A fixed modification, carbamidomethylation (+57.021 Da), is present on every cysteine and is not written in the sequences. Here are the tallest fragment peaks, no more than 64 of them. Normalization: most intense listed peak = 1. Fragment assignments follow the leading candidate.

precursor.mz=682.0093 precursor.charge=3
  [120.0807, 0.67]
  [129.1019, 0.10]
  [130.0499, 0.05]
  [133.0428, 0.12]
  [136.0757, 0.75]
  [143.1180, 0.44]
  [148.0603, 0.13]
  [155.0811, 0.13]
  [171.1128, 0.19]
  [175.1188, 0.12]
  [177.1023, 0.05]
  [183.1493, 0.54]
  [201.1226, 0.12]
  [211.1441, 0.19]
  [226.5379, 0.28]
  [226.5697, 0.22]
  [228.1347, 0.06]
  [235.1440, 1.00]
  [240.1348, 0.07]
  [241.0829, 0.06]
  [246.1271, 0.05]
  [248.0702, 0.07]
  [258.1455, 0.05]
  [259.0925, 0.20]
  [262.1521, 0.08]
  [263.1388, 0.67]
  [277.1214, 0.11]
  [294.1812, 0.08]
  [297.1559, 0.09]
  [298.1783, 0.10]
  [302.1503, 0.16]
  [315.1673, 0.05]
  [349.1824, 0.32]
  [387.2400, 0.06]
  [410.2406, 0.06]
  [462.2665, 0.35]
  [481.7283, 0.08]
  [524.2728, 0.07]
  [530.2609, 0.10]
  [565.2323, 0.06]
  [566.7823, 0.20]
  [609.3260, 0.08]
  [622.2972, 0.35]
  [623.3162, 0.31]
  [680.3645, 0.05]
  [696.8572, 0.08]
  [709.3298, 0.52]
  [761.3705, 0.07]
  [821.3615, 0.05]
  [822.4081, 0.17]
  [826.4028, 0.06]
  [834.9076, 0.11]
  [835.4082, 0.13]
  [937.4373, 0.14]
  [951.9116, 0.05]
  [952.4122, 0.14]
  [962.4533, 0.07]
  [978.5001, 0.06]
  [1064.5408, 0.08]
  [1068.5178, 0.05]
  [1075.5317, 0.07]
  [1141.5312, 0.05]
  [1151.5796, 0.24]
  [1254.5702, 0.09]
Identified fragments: 235.1440 = a2+, 136.0757 = imm(Y), 263.1388 = b2+, 120.0807 = imm(F), 259.0925 = y2-H2O+, 302.1503 = internal PGF, 148.0603 = y1+, 835.4082 = y15++ 13C, 834.9076 = y15++, 530.2609 = internal PGFID, 1254.5702 = y11+, 826.4028 = y7-H2O+, 130.0499 = y1-H2O+, 1068.5178 = y9+
Top candidate: YVLPGFIDAHSHIGLFEE
Conf.: likely, 75%
Observed mass: 2043.006 Da

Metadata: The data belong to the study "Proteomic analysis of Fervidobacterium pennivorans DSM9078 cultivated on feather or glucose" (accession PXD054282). Organism: Fervidobacterium pennivorans DSM 9078. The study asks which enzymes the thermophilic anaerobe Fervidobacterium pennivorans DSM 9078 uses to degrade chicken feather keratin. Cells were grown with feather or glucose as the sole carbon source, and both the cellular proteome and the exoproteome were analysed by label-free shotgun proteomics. The sample: strain: DSM 9078; genome: CP003260. Enzyme used for proteolysis: trypsin. MS/MS acquired on Orbitrap Exploris 480.